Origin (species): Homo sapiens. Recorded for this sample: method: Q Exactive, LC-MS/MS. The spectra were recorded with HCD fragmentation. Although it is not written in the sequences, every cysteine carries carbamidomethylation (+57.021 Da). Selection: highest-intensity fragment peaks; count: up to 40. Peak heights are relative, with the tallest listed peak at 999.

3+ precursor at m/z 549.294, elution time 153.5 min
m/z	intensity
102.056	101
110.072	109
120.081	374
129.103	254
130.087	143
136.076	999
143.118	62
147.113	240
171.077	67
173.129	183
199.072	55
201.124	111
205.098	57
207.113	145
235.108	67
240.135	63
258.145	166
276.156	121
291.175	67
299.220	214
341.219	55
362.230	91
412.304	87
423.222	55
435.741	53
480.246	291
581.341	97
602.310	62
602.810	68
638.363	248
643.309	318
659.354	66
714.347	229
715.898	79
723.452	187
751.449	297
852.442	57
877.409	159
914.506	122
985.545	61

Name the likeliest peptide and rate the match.
ESLLRGIYAYGFEK
Confidence: 0.99
Other contenders: none close

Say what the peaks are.
102.056: a1; 120.081: imm F; 129.103: y1-H2O; 130.087: y1-NH3; 136.076: imm Y; 147.113: y1; 173.129: SL-CO internal; 199.072: b2-H2O; 201.124: SL internal; 205.098: GF internal; 207.113: YA-CO internal; 235.108: YA internal; 258.145: y2-H2O; 276.156: y2; 291.175: b5-H2O++; 423.222: y3; 480.246: y4; 581.341: b5-H2O; 602.310: y10++; 602.810: y10++ iso1; 638.363: b6-H2O; 643.309: y5; 714.347: y6; 751.449: b7-H2O; 877.409: y7; 914.506: b8-H2O; 985.545: b9-H2O

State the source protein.
Eukaryotic initiation factor 4A-I (EIF4A1, P60842), residues 41 to 54 (not unique: other genes encoding it, 1).

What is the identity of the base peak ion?
Ion: imm Y. m/z: 136.076. Corresponds to the immonium ion of tyrosine.

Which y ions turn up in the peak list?
y1, y2, y3, y4, y5, y6, y7 and y10.

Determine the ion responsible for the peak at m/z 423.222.
The ion at m/z 423.222 is y3, corresponding to the last 3 residues (FEK), charge 1+.